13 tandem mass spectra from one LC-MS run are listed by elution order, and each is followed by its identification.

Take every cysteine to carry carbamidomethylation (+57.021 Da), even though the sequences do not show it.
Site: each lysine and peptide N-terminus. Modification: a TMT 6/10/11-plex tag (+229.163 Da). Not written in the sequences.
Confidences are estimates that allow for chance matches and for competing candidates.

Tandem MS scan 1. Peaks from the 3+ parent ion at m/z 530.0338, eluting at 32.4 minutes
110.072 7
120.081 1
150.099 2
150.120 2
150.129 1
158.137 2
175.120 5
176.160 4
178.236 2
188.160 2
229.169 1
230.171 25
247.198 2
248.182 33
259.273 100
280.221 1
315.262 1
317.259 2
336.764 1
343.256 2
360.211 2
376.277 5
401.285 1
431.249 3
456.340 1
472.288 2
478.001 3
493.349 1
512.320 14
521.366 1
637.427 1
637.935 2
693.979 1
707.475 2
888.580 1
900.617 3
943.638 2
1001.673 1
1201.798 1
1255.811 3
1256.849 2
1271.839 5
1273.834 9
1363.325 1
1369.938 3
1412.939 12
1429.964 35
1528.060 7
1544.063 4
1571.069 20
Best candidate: KLTAAIKR, probability 0.90
Mods: only the fixed ones | Molecular formula: C64[13C]12H137N16[15N]3O16 | Backbone bonds with an ion: 5 of 7 | Protein: Small ribosomal subunit protein bS18 (rpsR, P21475) | Protein positions: 59-66 | Order not fixed by the main ion series: I6-K7
Interpreted peaks:
  175.120 y1
  230.171 cleaved tag
  401.285 b3²⁺
  888.580 y6
  943.638 b5
  1001.673 y7

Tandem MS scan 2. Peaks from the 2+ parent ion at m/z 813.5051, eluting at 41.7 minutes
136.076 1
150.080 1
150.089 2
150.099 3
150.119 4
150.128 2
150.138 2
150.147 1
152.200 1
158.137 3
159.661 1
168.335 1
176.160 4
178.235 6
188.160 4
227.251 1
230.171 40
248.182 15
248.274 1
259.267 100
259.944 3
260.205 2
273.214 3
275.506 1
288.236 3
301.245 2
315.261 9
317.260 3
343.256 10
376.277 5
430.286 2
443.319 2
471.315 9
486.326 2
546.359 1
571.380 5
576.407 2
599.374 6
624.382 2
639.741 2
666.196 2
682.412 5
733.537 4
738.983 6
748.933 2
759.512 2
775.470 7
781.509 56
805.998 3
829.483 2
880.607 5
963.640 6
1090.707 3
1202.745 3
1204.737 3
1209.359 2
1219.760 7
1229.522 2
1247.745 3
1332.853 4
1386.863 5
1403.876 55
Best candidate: IQQM[Oxidation]FKK, probability 0.90
Mods: oxidation on M4 | Molecular formula: C66[13C]12H131N14[15N]3O17S | Backbone bonds with an ion: 6 of 6 | Protein: Uncharacterized spore protein YtfJ (ytfJ, O34806) | Protein positions: 126-132 | Order not fixed by the main ion series: none
Interpreted peaks:
  230.171 cleaved tag
  315.261 a1
  343.256 b1
  376.277 y1
  443.319 a2
  471.315 b2
  571.380 a3
  599.374 b3
  682.412 b4-CH4SO
  733.537 y2
  781.509 prec-CH4SO²⁺
  829.483 b5-CH4SO
  880.607 y3
  963.640 y4-CH4SO
  1219.760 y6-CH4SO

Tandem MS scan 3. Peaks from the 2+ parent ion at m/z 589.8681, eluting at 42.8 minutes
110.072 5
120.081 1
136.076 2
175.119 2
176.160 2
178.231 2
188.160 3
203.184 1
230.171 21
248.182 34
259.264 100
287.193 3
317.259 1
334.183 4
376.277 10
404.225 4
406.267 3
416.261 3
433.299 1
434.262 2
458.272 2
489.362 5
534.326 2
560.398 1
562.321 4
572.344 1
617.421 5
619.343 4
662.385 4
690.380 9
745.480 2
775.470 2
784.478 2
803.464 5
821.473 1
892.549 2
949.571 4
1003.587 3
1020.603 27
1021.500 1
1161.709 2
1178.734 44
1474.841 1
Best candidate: GFQGAIK, probability 0.99
Mods: only the fixed ones | Molecular formula: C49[13C]8H93N11[15N]2O13 | Backbone bonds with an ion: 6 of 6 | Protein: Large ribosomal subunit protein uL3 (rplC, P42920) | Protein positions: 118-124 | Order not fixed by the main ion series: none
Interpreted peaks:
  120.081 F immonium
  230.171 cleaved tag
  287.193 b1
  376.277 y1
  406.267 a2
  434.262 b2
  489.362 y2
  534.326 a3
  560.398 y3
  562.321 b3
  617.421 y4
  619.343 b4
  662.385 a5
  690.380 b5
  745.480 y5
  775.470 a6
  803.464 b6
  892.549 y6
  1178.734 prec

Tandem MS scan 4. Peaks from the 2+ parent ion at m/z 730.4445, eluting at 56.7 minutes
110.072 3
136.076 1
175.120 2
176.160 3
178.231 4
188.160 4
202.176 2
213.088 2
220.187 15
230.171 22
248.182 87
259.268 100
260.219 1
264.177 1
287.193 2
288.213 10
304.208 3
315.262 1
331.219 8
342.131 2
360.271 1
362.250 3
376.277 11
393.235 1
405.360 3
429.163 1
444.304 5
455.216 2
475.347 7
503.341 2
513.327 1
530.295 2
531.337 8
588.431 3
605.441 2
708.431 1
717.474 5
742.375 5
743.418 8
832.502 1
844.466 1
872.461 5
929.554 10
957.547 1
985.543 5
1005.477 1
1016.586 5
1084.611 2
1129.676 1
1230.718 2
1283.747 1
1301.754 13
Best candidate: TLSPDEIVK, probability 0.99
Mods: only the fixed ones | Molecular formula: C60[13C]8H116N12[15N]2O20 | Backbone bonds with an ion: 8 of 8 | Protein: Non-homologous end joining protein Ku (ku, O34859) | Protein positions: 71-79 | Order not fixed by the main ion series: none
Interpreted peaks:
  230.171 cleaved tag
  331.219 b1
  342.131 int(PDE)
  376.277 y1
  429.163 int(SPDE)
  444.304 b2
  455.216 int(PDEI)
  475.347 y2
  503.341 a3
  513.327 b3-H2O
  531.337 b3
  588.431 y3
  717.474 y4
  743.418 b5
  832.502 y5
  844.466 a6
  872.461 b6
  929.554 y6
  957.547 a7
  985.543 b7
  1016.586 y7
  1084.611 b8
  1129.676 y8

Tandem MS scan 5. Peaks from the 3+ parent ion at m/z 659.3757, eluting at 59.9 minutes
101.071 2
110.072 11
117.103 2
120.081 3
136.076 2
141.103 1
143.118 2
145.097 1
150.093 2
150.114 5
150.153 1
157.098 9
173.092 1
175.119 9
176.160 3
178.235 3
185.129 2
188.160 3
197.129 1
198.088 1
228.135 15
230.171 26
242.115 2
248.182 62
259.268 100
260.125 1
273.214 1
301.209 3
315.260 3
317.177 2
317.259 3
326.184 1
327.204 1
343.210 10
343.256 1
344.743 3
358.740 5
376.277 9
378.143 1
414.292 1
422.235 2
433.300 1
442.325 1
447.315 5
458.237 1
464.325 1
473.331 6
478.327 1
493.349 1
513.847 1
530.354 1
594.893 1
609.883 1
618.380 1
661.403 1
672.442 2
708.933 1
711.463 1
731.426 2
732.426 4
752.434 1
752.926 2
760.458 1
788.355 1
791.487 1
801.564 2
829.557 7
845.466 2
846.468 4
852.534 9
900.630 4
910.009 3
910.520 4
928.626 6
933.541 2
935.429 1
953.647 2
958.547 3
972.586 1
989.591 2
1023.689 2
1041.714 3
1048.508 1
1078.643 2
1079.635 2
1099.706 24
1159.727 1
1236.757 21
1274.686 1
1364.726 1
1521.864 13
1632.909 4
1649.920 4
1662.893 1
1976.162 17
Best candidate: KEIVIFGSADDPAR, probability 0.90
Mods: only the fixed ones | Molecular formula: C83[13C]8H148N20[15N]2O26 | Backbone bonds with an ion: 8 of 13 | Protein: Uncharacterized protein YyaL (yyaL, P37512) | Protein positions: 604-617 | Order not fixed by the main ion series: K1-E2, G7-D10, P12-A13
Interpreted peaks:
  120.081 F immonium
  175.119 y1
  230.171 cleaved tag
  326.184 y3-NH3
  343.210 y3
  358.740 b2²⁺
  458.237 y4
  594.893 b6²⁺
  788.355 y8
  801.564 a3
  829.557 b3
  900.630 a4
  928.626 b4
  935.429 y9
  1041.714 b5
  1048.508 y10

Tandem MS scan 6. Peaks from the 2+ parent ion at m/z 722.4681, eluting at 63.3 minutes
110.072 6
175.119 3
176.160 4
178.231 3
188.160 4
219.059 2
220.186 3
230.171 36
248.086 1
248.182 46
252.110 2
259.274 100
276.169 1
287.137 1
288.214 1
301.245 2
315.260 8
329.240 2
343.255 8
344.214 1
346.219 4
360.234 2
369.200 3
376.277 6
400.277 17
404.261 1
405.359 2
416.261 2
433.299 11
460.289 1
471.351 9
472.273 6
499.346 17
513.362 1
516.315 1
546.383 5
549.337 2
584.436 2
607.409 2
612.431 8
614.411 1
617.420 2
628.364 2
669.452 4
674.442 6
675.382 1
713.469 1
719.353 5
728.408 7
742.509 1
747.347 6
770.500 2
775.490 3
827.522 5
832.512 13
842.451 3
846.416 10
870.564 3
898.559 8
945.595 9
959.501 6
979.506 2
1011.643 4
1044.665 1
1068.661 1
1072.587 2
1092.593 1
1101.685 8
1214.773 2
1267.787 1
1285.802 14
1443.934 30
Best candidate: IGVIGTGAIGK, probability 0.99
Mods: only the fixed ones | Molecular formula: C60[13C]8H120N14[15N]2O17 | Backbone bonds with an ion: 10 of 10 | Protein: Inositol 2-dehydrogenase/D-chiro-inositol 3-dehydrogenase (iolG, P26935) | Protein positions: 5-15 | Order not fixed by the main ion series: none
Interpreted peaks:
  230.171 cleaved tag
  287.137 int(GTGA)
  315.260 a1
  343.255 b1
  376.277 y1
  400.277 b2
  433.299 y2
  471.351 a3
  499.346 b3
  546.383 y3
  584.436 a4
  612.431 b4
  617.420 y4
  669.452 b5
  674.442 y5
  713.469 prec-H2O²⁺
  742.509 a6
  770.500 b6
  775.490 y6
  827.522 b7
  832.512 y7
  870.564 a8
  898.559 b8
  945.595 y8
  1011.643 b9
  1044.665 y9
  1068.661 b10
  1101.685 y10
  1443.934 prec

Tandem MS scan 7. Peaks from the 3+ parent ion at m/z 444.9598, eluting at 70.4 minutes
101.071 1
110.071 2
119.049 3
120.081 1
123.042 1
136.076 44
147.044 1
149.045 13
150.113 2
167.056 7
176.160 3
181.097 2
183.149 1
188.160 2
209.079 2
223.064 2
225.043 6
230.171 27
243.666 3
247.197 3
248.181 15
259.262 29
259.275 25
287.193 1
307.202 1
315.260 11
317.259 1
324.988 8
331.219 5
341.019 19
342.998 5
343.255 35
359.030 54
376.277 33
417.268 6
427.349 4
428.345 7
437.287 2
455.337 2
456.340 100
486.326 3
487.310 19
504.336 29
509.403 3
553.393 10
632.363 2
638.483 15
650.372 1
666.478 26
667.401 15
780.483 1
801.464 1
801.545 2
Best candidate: LLPLYQK, probability 0.99
Mods: only the fixed ones | Molecular formula: C59[13C]8H111N11[15N]2O14 | Backbone bonds with an ion: 6 of 6 | Protein: Uncharacterized isochorismatase family protein PncA (pncA, O32091) | Protein positions: 85-91 | Order not fixed by the main ion series: none
Interpreted peaks:
  101.071 Q immonium
  136.076 Y immonium
  230.171 cleaved tag
  315.260 a1
  343.255 b1
  376.277 y1
  428.345 a2
  456.340 b2
  486.326 y2-H2O
  487.310 y2-NH3
  504.336 y2
  553.393 b3
  638.483 a4
  650.372 y3-NH3
  666.478 b4
  667.401 y3
  780.483 y4

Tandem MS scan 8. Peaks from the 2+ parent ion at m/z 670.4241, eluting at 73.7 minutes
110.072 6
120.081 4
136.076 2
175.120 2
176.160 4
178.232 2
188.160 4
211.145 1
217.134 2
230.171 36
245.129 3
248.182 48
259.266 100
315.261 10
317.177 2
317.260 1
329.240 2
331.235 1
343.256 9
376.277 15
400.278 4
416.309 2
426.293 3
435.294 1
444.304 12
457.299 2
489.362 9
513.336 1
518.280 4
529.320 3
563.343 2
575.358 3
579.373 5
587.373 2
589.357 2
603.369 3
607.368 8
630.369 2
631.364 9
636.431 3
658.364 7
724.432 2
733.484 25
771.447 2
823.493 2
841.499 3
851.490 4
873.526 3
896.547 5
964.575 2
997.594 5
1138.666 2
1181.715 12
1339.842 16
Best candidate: ITYPFIK, probability 0.99
Mods: only the fixed ones | Molecular formula: C61[13C]8H108N10[15N]2O14 | Backbone bonds with an ion: 6 of 6 | Protein: UPF0053 protein YugS (yugS, O05241) | Protein positions: 148-154 | Order not fixed by the main ion series: none
Interpreted peaks:
  120.081 F immonium
  136.076 Y immonium
  230.171 cleaved tag
  315.261 a1
  343.256 b1
  376.277 y1
  416.309 a2
  426.293 b2-H2O
  444.304 b2
  489.362 y2
  579.373 a3
  589.357 b3-H2O
  607.368 b3
  636.431 y3
  733.484 y4
  823.493 a5
  851.490 b5
  896.547 y5
  964.575 b6
  997.594 y6
  1339.842 prec

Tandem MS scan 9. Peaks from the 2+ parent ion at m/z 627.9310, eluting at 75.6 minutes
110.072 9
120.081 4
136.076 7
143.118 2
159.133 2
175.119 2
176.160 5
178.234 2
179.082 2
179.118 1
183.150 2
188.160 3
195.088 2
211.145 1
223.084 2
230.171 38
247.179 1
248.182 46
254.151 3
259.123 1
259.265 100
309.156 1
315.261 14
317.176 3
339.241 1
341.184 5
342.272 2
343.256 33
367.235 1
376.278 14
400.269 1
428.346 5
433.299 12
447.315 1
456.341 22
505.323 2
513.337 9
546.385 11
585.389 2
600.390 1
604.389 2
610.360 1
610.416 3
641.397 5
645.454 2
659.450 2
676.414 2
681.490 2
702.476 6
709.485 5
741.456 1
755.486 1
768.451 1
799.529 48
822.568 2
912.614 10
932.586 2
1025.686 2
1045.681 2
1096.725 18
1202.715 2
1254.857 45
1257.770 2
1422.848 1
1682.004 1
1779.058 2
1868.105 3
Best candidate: LLPGVLGK, probability 0.99
Mods: only the fixed ones | Molecular formula: C54[13C]8H109N11[15N]2O13 | Backbone bonds with an ion: 7 of 7 | Protein: tRNA (guanine-N(1)-)-methyltransferase (trmD, O31741) | Protein positions: 155-162 | Order not fixed by the main ion series: none
Interpreted peaks:
  230.171 cleaved tag
  254.151 int(PGV)
  315.261 a1
  343.256 b1
  367.235 int(LPGV)
  376.278 y1
  400.269 y6²⁺
  428.346 a2
  433.299 y2
  456.341 b2
  546.385 y3
  610.416 b4
  645.454 y4
  681.490 a5
  702.476 y5
  709.485 b5
  799.529 y6
  822.568 b6
  912.614 y7
  1254.857 prec

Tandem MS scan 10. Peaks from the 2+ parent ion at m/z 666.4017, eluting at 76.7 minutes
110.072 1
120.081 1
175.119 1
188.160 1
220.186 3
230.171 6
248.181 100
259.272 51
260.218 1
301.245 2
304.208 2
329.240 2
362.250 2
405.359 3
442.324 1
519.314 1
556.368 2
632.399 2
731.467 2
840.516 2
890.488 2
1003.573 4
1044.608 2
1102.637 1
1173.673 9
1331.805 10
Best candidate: VLNLGGGFGIR, probability 0.90
Mods: only the fixed ones | Molecular formula: C58[13C]4H103N16[15N]O15 | Backbone bonds with an ion: 6 of 10 | Protein: Diaminopimelate decarboxylase (lysA, P23630) | Protein positions: 242-252 | Order not fixed by the main ion series: L4-G7, F8-G9
Interpreted peaks:
  120.081 F immonium
  175.119 y1
  230.171 cleaved tag
  301.245 a1
  329.240 b1
  442.324 b2
  556.368 b3
  840.516 b7
  890.488 y9
  1003.573 y10
  1044.608 b9
  1331.805 prec

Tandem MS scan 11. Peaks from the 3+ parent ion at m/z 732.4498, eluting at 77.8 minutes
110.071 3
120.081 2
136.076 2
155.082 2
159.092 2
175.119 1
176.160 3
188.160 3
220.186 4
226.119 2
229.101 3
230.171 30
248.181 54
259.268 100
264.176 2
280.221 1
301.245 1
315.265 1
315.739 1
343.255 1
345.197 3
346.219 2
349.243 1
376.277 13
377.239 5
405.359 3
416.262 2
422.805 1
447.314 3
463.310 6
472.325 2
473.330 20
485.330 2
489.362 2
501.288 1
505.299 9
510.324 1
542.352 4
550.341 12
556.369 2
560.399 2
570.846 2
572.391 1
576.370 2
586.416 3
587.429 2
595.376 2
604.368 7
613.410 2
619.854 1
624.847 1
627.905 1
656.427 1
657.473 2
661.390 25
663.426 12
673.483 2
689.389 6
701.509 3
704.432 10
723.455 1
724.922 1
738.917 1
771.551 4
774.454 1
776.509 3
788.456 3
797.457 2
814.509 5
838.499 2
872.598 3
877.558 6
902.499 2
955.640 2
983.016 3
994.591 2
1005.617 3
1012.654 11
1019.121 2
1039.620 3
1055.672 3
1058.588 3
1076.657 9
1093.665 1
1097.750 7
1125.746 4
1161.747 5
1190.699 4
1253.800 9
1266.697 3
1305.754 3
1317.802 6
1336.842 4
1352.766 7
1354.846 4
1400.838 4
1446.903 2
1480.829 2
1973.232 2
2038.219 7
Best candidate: KALTM[Oxidation]GIQTILSSK at M+1, probability 0.90
Mods: oxidation on M5 | Molecular formula: C89[13C]12H179N20[15N]3O27S | Backbone bonds with an ion: 12 of 13 | Order not fixed by the main ion series: A2-L3
Interpreted peaks:
  230.171 cleaved tag
  376.277 y1
  463.310 y2
  510.324 b5²⁺
  550.341 y3
  587.429 b1
  595.376 b7²⁺
  663.426 y4
  771.551 b3
  776.509 y5
  872.598 b4
  877.558 y6
  955.640 b5-CH4SO
  1005.617 y7
  1012.654 b6-CH4SO
  1076.657 b6
  1125.746 b7-CH4SO
  1253.800 b8-CH4SO
  1317.802 b8
  1354.846 b9-CH4SO
  1400.838 b9-H2O
Apparently also in the isolation window: AIAGM[Oxidation]VNVGVPGAPMLPK [z=3] - y2 473.330, b3 485.330, b4 542.352, y3 586.416, b5 689.389, b6 788.456, y5 814.509, b7 902.499, y8 1039.620, b9 1058.588

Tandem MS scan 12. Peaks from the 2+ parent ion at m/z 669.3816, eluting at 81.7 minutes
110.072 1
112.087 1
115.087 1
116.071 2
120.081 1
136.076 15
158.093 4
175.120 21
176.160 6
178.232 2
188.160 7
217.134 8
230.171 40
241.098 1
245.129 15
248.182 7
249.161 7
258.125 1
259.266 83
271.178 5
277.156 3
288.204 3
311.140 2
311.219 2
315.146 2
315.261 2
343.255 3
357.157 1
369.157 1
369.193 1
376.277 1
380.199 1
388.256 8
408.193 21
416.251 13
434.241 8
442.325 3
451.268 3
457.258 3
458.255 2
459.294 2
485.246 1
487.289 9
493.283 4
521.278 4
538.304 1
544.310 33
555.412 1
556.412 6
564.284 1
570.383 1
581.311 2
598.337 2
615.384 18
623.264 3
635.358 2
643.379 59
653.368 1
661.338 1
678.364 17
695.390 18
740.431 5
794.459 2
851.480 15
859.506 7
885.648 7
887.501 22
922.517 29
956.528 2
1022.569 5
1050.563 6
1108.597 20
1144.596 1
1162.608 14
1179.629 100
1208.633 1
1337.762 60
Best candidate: WAGVPFYIR, probability 0.99
Mods: only the fixed ones | Molecular formula: C64[13C]4H97N14[15N]O13 | Backbone bonds with an ion: 8 of 8 | Protein: Glucose-6-phosphate 1-dehydrogenase (zwf, P54547) | Protein positions: 330-338 | Order not fixed by the main ion series: none
Interpreted peaks:
  112.087 R-NH3 immonium
  120.081 F immonium
  136.076 Y immonium
  158.093 y1-NH3
  175.120 y1
  230.171 cleaved tag
  271.178 y2-NH3
  288.204 y2
  388.256 a1
  408.193 int(PFY)
  416.251 b1
  434.241 y3-NH3
  451.268 y3
  459.294 a2
  487.289 b2
  521.278 int(PFYI)
  544.310 b3
  581.311 y4-NH3
  598.337 y4
  615.384 a4
  643.379 b4
  678.364 y5-NH3
  695.390 y5
  740.431 b5
  794.459 y6
  851.480 y7
  859.506 a6
  887.501 b6
  922.517 y8
  1022.569 a7
  1050.563 b7
  1337.762 prec

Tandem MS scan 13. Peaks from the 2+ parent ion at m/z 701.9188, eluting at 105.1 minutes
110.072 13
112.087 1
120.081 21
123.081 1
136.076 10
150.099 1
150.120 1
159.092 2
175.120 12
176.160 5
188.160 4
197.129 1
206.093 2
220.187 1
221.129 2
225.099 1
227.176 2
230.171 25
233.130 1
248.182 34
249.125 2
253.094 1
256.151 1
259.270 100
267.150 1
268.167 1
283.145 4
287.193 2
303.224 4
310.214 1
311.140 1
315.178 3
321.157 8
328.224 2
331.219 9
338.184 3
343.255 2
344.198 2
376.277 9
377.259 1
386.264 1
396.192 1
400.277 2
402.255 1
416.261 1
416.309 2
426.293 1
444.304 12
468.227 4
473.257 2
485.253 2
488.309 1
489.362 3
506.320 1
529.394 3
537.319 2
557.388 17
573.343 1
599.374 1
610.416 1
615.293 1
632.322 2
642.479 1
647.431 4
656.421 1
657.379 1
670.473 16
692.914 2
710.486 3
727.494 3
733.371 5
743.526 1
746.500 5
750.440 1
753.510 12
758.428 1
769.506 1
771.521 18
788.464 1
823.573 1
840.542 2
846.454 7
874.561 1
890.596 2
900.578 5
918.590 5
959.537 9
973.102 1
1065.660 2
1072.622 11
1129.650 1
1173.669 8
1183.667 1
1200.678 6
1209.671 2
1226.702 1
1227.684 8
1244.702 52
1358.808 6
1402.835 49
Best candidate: TLLLTFFYR, probability 0.99
Mods: only the fixed ones | Molecular formula: C67[13C]4H108N13[15N]O15 | Backbone bonds with an ion: 8 of 8 | Protein: DNA gyrase subunit B (gyrB, P05652) | Protein positions: 511-519 | Order not fixed by the main ion series: none
Interpreted peaks:
  112.087 R-NH3 immonium
  120.081 F immonium
  136.076 Y immonium
  175.120 y1
  230.171 cleaved tag
  303.224 a1
  310.214 int(LLT-H2O)
  321.157 y2-NH3
  328.224 int(LLT)
  331.219 b1
  338.184 y2
  396.192 int(TFF)
  416.309 a2
  426.293 b2-H2O
  444.304 b2
  468.227 y3-NH3
  485.253 y3
  529.394 a3
  557.388 b3
  615.293 y4-NH3
  632.322 y4
  642.479 a4
  670.473 b4
  692.914 prec-H2O²⁺
  733.371 y5
  743.526 a5
  753.510 b5-H2O
  771.521 b5
  846.454 y6
  890.596 a6
  900.578 b6-H2O
  918.590 b6
  959.537 y7
  1065.660 b7
  1072.622 y8
  1402.835 prec

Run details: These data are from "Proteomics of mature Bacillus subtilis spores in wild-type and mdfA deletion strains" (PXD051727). Origin (species): Bacillus subtilis PY79. The sample: strain: PY79; material: mature spores; extract: high pH reversed-phase peptide fraction; fraction: 8. The protease here was trypsin. Spectra were acquired on Orbitrap Fusion.